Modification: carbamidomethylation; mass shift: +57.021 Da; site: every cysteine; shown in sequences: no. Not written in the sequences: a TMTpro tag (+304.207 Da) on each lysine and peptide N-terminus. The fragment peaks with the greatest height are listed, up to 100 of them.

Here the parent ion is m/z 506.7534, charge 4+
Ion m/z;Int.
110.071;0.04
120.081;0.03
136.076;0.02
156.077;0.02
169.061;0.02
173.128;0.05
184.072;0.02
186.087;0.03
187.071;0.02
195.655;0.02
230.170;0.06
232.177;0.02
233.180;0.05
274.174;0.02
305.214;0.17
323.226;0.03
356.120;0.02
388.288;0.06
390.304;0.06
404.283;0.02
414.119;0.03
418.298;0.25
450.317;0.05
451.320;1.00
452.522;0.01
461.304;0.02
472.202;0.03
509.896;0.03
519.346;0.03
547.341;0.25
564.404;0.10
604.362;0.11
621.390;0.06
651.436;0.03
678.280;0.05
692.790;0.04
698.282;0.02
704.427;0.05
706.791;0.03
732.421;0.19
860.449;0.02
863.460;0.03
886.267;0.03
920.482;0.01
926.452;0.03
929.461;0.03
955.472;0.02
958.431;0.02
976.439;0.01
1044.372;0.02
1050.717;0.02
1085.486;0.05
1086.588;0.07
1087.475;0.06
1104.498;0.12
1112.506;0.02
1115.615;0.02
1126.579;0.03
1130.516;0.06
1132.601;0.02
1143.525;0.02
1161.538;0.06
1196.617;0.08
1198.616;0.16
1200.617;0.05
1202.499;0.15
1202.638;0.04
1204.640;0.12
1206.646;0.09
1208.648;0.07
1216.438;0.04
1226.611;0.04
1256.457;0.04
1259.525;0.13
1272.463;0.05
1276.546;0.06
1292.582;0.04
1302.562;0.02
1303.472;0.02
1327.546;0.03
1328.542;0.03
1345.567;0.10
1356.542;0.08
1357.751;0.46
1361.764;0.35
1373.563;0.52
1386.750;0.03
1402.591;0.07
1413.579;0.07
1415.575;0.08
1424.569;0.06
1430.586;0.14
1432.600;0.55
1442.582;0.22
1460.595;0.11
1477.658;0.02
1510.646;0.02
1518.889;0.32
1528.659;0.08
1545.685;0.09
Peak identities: 169.061 [EG-H2O internal], 186.087 [GQ internal], 187.071 [EG internal], 305.214 [whole tag], 390.304 [a1], 418.298 [b1], 451.320 [y1], 519.346 [a2], 547.341 [b2], 564.404 [y2], 604.362 [b3], 651.436 [y3], 704.427 [a4], 732.421 [b4], 863.460 [b5], 920.482 [b6], 1087.475 [b7], 1143.525 [y8-H2O], 1161.538 [y8], 1202.499 [b8], 1259.525 [b9], 1292.582 [y9], 1345.567 [a10], 1356.542 [b10-NH3], 1373.563 [b10], 1432.600 [a11], 1442.582 [b11-H2O], 1460.595 [b11], 1477.658 [y11]
Sequence: LEGQMGEDGNSIK with a calcium ion in place of two protons (+37.947 Da) (unlocalised), fairly high, 90%
From protein: Neural cell adhesion molecule 1 (Ncam1, P13596) | Protein positions: 617-629 | Taxon: Rattus norvegicus

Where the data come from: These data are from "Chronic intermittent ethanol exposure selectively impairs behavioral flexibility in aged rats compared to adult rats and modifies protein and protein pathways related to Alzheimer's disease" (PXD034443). The sample was obtained from Rattus norvegicus. Recorded for this sample: material: hippocampus; time: aged (70 weeks old at start); tmt mix: ethanol gavage and water gavage rats; fraction: 19. The enzyme used for digestion was trypsin. Acquisition instrument: Q Exactive HF.